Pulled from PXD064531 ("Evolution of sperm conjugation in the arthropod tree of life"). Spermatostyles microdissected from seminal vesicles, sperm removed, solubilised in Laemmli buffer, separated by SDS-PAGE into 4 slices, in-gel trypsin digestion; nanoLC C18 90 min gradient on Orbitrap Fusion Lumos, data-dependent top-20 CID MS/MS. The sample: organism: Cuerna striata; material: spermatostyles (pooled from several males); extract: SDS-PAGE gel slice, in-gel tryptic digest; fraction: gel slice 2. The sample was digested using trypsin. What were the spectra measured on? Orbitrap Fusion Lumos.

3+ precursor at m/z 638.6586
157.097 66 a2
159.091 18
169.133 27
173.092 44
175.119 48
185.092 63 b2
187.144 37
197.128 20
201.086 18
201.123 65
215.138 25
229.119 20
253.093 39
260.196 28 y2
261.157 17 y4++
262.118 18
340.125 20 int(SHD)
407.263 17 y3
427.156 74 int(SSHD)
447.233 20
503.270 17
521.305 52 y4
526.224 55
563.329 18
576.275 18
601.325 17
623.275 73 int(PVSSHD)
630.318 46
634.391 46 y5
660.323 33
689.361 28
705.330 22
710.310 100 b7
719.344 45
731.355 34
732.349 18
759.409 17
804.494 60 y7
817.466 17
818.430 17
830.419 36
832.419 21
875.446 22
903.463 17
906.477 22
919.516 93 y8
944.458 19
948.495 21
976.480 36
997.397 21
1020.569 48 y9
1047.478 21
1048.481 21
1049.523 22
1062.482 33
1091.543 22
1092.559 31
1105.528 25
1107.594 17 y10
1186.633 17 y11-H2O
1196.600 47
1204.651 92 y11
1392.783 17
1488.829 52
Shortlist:
1) SPVSSHDPSTN[+0.9840]GLINFIK, secure, 99%
Mods: deamidation on N11
Elemental formula: C84H132N22O29
Matched intensity: 40%
Backbone bonds with an ion: 10 of 17
Order not fixed by the main ion series: S1-P2, V3-D7, G12-L13, I17-K18